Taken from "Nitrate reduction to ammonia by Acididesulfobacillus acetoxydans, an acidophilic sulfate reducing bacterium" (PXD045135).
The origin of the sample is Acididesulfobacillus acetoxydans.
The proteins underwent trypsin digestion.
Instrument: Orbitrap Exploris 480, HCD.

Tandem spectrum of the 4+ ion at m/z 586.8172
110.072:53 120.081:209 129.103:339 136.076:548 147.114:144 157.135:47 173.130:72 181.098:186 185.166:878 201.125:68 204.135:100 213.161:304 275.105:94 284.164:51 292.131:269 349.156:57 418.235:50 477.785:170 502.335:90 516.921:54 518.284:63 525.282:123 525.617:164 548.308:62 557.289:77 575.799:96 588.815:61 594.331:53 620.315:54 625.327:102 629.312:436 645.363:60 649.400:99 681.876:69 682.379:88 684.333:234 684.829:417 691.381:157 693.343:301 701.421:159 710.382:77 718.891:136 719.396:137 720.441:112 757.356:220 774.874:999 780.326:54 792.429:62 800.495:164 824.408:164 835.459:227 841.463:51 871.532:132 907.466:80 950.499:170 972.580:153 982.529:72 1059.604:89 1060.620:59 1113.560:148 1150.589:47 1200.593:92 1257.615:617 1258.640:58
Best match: SKGPHGVTAFLVDKDTPGFSVGK (90%)
Modifications: none
Molecular formula: C106H166N28O32
Calculated mass: 2343.2223 Da
Backbone bonds with an ion: 13 of 22
From protein: Acyl-CoA dehydrogenase (DEACI_1116, A0A8S0VW80)
Position in protein: 196-218
Organism: Acididesulfobacillus acetoxydans
Neutral mass: 2343.240 Da
Residues whose order the peaks leave open: S1-K2, G3-V7, T8-A9, G18-V21
Annotation:
* 110.072 = imm H
* 120.081 = imm F
* 129.103 = y1-H2O
* 147.114 = y1
* 204.135 = y2
* 418.235 = b9²⁺
* 518.284 = y10²⁺
* 548.308 = b11²⁺
* 575.799 = y11²⁺
* 594.331 = y6
* 625.327 = y12²⁺
* 645.363 = b7-H2O
* 681.876 = y13²⁺
* 682.379 = y13²⁺ M+1
* 691.381 = y7
* 710.382 = y21³⁺
* 719.396 = b14²⁺
* 792.429 = y8
* 835.459 = b9
* 841.463 = y16²⁺
* 907.466 = y9
* 982.529 = b10
* 1150.589 = y11